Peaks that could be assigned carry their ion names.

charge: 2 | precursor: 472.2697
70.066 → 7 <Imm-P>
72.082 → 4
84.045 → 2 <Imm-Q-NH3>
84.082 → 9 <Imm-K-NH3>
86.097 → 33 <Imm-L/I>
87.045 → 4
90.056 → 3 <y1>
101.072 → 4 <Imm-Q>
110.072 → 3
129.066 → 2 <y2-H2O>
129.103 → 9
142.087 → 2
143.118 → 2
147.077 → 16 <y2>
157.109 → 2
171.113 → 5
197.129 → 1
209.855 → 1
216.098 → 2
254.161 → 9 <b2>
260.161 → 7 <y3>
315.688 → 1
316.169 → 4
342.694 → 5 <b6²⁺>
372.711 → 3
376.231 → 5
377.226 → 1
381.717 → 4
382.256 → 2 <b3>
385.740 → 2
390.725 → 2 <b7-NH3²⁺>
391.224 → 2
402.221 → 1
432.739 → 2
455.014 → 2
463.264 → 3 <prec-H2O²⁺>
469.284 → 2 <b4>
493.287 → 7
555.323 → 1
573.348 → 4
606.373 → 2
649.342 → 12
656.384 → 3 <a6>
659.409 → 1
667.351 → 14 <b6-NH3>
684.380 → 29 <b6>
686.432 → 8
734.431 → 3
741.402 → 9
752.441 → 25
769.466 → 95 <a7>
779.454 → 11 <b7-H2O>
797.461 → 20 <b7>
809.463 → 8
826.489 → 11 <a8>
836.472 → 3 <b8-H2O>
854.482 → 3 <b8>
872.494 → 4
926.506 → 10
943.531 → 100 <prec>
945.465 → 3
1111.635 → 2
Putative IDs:
- RPKSSQIGA	confident, 99%
Mods: none | Molecular formula: C39H70N14O13 | Monoisotopic mass: 942.5247 Da | Share of listed intensity explained: 71% | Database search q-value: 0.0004 | Observed mass: 942.525 Da | Order not fixed by the main ion series: R1-P2, S5-Q6

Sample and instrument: The analysed material came from Homo sapiens. Sample details: material: lung tumor tissue; clinical group: non-small cell lung carcinoma; extract: MHC class I immunoprecipitation (W6/32), eluted peptides. No protease was added before measurement. Measurements were performed with orbitrap as the instrument.